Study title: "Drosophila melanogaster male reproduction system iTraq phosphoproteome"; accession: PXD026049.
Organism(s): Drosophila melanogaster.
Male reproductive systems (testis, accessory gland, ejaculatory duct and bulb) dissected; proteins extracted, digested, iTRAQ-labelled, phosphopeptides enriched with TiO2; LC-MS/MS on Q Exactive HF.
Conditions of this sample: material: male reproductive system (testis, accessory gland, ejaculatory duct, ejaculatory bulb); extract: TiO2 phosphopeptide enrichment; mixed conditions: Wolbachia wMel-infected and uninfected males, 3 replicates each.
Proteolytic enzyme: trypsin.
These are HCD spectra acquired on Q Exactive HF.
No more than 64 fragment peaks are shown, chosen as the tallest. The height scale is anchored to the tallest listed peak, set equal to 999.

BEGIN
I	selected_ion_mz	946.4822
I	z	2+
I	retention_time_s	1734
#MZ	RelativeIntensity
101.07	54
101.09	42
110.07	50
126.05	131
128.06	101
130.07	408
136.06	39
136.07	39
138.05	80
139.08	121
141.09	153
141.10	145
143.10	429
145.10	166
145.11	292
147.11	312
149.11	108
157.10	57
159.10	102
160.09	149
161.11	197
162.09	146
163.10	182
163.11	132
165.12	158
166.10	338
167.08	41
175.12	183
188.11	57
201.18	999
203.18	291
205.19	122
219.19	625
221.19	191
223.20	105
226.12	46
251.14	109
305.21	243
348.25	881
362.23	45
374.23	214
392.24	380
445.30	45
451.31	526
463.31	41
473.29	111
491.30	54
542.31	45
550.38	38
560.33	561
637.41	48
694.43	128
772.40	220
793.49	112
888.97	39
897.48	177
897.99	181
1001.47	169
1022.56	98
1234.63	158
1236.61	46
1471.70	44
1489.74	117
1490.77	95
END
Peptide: [iTRAQ8plex]-SVS[Phospho]PDGGDVGSVK[iTRAQ8plex]
Match probability: 0.99
Mods: an iTRAQ 8-plex tag on the N-terminus, phosphorylation on S3 and an iTRAQ 8-plex tag on K13; Formula: C63[13C]14H131N20[15N]2O30P; Calculated monoisotopic mass: 1890.9549 Da; Share of listed intensity explained: 26%; Bonds covered: 9 of 12; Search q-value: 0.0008; From protein: Doctor no, isoform H (drn, A0A0B4KGY1)
Peak assignments: 560.33: b3-H3PO4 | 451.31: y1 | 392.24: b1 | 305.21: whole tag | 772.40: b5-H3PO4 | 897.48: p-H3PO4++ | 1001.47: b8-H3PO4 | 1234.63: y10 | 694.43: y4 | 793.49: y5 | 473.29: b2-H2O | 1022.56: y8 | 491.30: b2 | 637.41: y3 | 463.31: a2 | 550.38: y2